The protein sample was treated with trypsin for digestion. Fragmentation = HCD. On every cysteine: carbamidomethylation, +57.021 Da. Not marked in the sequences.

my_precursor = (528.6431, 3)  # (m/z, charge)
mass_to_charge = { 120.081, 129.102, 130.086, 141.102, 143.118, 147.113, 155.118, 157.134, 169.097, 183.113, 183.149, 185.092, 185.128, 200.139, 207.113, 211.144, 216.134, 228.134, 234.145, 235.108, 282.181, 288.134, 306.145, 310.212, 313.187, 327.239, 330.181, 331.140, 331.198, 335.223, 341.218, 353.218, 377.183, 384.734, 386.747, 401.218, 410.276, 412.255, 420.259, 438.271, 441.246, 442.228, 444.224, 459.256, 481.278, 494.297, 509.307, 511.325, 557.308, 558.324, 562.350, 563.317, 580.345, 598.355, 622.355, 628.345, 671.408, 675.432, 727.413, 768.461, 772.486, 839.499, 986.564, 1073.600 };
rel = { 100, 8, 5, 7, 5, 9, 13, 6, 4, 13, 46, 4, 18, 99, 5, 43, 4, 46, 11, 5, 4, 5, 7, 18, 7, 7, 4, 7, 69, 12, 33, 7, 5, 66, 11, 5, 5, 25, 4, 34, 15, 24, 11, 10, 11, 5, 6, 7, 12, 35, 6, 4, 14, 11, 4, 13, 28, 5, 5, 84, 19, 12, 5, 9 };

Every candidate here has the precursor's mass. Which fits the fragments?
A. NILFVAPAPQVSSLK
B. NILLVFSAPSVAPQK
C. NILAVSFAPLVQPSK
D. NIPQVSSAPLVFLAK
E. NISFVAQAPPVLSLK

C: NILAVSFAPLVQPSK.

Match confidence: 99%
What each peak is:
147.113 y1
234.145 y2
331.198 y3
459.256 y4
558.324 y5
671.408 y6
768.461 y7
384.734 y7++
839.499 y8
986.564 y9
1073.600 y10
622.355 y12++
228.134 b2
341.218 b3
412.255 b4
511.325 b5
598.355 b6
129.102 y1-H2O
130.086 y1-NH3
216.134 y2-H2O
313.187 y3-H2O
441.246 y4-H2O
442.228 y4-NH3
494.297 b5-NH3
580.345 b6-H2O
727.413 b7-H2O
200.139 a2
141.102 internal AP-CO
157.134 internal LA-CO
169.097 internal AP
183.149 internal PL-CO
185.092 internal PS
185.128 internal LA
207.113 internal SF-CO
211.144 internal PL
235.108 internal SF
282.181 internal APL
288.134 internal SFA-H2O
306.145 internal SFA
310.212 internal PLV
438.271 internal PLVQ
120.081 Imm-F